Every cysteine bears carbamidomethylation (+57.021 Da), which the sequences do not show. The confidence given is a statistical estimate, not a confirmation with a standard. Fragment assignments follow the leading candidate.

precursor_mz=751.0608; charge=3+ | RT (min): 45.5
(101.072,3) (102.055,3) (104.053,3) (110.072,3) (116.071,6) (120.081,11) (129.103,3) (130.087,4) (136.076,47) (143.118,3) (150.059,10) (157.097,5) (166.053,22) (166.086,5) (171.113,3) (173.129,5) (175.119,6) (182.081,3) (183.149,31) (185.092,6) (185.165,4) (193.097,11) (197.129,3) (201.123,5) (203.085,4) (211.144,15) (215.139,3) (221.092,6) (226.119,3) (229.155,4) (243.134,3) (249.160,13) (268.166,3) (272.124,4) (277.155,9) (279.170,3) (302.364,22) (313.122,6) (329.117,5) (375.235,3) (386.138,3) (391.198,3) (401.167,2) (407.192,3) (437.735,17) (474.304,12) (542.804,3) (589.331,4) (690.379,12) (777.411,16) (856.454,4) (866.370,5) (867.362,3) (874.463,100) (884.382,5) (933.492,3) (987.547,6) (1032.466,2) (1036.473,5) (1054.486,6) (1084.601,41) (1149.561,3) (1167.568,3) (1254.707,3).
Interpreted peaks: 874.463 y8 | 136.076 imm(Y) | 1084.601 y10 | 183.149 internal LP-28 | 437.735 y8^2 | 777.411 y7 | 211.144 internal LP | 249.160 a2 | 690.379 y6 | 474.304 y4 | 193.097 internal GY-28 | 277.155 b2 | 175.119 y1 | 221.092 internal GY | 185.092 internal PS | 1054.486 b10 | 987.547 y9 | 173.129 internal SI-28 | 201.123 internal SI | 866.370 b8-18 | 884.382 b8 | 1036.473 b10-18 | 157.097 internal PS-28 | 589.331 y5 | 856.454 y8-18 | 1149.561 b11-18 | 143.118 internal IG-28 | 102.055 imm(E) | 215.139 internal LE-28 | 171.113 internal IG | 375.235 y3 | 1254.707 y12 | 1167.568 b11 | 268.166 internal GLP | 243.134 internal LE | 542.804 y10^2 | 401.167 internal PSTD
Potential peptides:
1. YLEGYNGSIGLPLPSTDVSIR [secure, 99%]
Modifications: none; Formula: C101H159N25O33; Precursor mass error: +3.3 ppm; Matched intensity: 74%; Observed mass: 2250.161 Da; Termini: one end was not made by the enzyme; Residues the ladder does not order: Y1-L2, E3-S8, S19-I20

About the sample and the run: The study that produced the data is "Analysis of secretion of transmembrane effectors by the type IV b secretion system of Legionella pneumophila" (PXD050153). Material from Legionella pneumophila was analysed. enzyme=trypsin. Acquisition: HCD on Q Exactive.